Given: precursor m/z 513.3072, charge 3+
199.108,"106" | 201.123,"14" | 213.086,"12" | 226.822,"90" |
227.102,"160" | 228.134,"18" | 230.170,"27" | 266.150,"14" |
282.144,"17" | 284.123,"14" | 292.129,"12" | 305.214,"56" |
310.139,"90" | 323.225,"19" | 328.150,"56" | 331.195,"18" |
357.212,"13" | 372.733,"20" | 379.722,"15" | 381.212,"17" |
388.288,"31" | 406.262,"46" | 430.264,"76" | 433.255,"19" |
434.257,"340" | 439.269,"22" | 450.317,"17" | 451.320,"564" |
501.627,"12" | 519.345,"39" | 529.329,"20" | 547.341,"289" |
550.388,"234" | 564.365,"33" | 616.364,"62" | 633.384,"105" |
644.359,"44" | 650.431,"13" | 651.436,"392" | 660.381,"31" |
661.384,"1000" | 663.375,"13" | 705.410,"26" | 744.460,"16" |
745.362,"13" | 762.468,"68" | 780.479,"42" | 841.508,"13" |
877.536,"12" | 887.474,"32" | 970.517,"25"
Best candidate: (+304.21)-ELNPETVK(+304.21)
Probability: 99%
Mods: a TMTpro tag on the N-terminus and a TMTpro tag on K8
Molecular formula: C56[13C]14H118N12[15N]4O21
Mass error: -0.7 ppm
Matched intensity: 87%
Bonds covered: 7 of 7
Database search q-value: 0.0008
Species: Bdellovibrio bacteriovorus
Precursor neutral mass: 1536.900 Da
Assigned peaks: 451.320 y1, 550.388 y2, 651.436 y3, 780.479 y4, 877.536 y5, 439.269 y5^2, 331.195 y6^3, 434.257 b1, 547.341 b2, 661.384 b3, 887.474 b5, 762.468 y4-H2O, 430.264 y5-H2O^2, 529.329 b2-H2O, 644.359 b3-NH3, 970.517 b6-H2O, 406.262 a1, 519.345 a2, 633.384 a3, 199.108 PE-CO internal, 201.123 TV internal, 227.102 PE internal, 228.134 LN internal, 310.139 PET-H2O internal, 328.150 PET internal, 305.214 whole tag

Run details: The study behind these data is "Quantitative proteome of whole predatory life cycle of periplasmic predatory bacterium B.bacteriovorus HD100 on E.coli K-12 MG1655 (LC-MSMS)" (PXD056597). Source organism: Bdellovibrio bacteriovorus HD100. Sample details: strain: HD100 and K-12 MG1655; material: cell pellet; genotype: wild type; medium: Ca/HEPES buffer. Digestion was done with trypsin. MS/MS acquired on Orbitrap Fusion Lumos.